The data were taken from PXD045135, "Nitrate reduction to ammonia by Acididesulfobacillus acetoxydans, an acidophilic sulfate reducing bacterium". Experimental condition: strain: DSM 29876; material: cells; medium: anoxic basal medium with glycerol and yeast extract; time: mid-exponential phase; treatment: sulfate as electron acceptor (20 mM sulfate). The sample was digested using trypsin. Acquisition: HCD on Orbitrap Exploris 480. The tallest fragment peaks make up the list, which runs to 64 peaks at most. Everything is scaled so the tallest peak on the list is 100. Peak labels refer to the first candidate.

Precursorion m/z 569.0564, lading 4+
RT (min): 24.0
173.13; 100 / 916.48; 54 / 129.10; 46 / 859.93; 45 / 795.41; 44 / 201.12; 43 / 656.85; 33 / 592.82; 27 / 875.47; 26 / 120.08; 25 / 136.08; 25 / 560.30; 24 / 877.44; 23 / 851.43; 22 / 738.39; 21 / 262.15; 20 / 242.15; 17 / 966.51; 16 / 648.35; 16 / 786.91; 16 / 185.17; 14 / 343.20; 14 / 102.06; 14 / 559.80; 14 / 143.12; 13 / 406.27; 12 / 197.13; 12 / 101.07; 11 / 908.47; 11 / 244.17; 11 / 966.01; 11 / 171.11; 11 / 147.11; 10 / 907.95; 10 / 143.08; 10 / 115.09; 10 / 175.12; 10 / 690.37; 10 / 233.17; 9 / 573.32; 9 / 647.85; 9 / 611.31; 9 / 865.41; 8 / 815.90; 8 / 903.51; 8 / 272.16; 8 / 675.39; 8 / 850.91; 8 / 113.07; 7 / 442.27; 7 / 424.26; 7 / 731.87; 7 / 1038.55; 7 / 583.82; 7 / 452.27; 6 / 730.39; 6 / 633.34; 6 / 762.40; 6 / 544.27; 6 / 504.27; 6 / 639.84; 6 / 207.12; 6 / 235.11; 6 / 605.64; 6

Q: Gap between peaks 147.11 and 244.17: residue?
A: The observed gap, 97.06, agrees with the residue mass of proline (P), 97.05.

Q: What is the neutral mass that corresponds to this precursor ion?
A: The m/z less the proton mass (1.00728), all multiplied by 4, is 2272.196 Da.

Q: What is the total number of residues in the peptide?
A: Peptide length = 20 residues.

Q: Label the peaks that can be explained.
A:
101.07	imm(Q)
102.06	imm(E)
115.09	internal AA-CO
129.10	y1-H2O
136.08	imm(Y)
143.08	internal AA
143.12	internal VA-CO
147.11	y1
171.11	internal VA
173.13	a2
197.13	internal VP
201.12	b2
242.15	internal VAA
244.17	y2
272.16	b3
343.20	b4
406.27	y7(2+)
424.26	b5-H2O
442.27	b5
583.82	y10-H2O(2+)
592.82	y10(2+)
611.31	y15(3+)
647.85	y11-H2O(2+)
648.35	y11-NH3(2+)
656.85	y11(2+)
738.39	y12(2+)
786.91	y13-NH3(2+)
795.41	y13(2+)
850.91	y14-H2O(2+)
851.43	y14-NH3(2+)
859.93	y14(2+)
907.95	y15-NH3(2+)
916.48	y15(2+)
966.01	y16(2+)
966.51	y16(2+)+i

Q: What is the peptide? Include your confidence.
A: TVAAVLENYQEEDGRVRVPK
ID confidence: 99%

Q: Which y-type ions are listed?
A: y1, y2, y7, y10, y11, y12, y13, y14, y15 and y16.